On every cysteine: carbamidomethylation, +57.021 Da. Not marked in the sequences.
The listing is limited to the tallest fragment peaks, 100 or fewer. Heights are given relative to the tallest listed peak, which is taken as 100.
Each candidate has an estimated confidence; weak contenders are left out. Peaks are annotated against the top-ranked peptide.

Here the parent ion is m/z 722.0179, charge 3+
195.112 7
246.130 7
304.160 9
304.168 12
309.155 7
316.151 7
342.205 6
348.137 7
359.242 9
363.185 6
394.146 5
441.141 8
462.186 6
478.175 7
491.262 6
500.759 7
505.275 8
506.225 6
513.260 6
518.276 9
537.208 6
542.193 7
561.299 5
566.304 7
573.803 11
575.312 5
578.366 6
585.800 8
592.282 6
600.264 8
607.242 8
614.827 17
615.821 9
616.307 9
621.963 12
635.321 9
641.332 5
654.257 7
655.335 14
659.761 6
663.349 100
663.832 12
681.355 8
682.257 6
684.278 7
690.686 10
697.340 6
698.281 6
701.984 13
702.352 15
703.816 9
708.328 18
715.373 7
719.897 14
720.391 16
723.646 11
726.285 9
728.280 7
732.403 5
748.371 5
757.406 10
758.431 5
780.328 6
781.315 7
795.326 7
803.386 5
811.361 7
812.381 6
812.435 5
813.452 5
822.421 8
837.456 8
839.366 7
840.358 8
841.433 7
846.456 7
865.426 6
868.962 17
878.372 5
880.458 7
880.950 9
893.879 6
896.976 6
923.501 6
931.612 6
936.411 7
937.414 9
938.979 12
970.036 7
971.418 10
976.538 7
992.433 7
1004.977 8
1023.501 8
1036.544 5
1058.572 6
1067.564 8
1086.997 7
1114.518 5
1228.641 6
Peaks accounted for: {"304.168": "b3", "309.155": "internal PPN", "505.275": "internal PPPNV", "566.304": "y11^2", "614.827": "y12^2", "663.349": "y6", "698.281": "a6", "719.897": "y14^2", "720.391": "y7", "726.285": "b6", "839.366": "b7", "865.426": "y16^2", "936.411": "b8", "1004.977": "b19^2", "1228.641": "y12"}
Potential peptides:
1) GVFMMCIPPPNVTGSLHLGH: 75%
2) something unlisted: 25%
Observed mass: 2163.032 Da

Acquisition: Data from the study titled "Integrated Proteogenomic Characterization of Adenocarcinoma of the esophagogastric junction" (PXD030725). Material from Homo sapiens was analysed. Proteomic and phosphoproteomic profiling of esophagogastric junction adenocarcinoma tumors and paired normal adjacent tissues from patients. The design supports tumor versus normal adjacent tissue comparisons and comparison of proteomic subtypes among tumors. Experimental condition: material: esophagogastric junction tissue. Proteins were subjected to digestion with trypsin. MS/MS acquired on autoflex.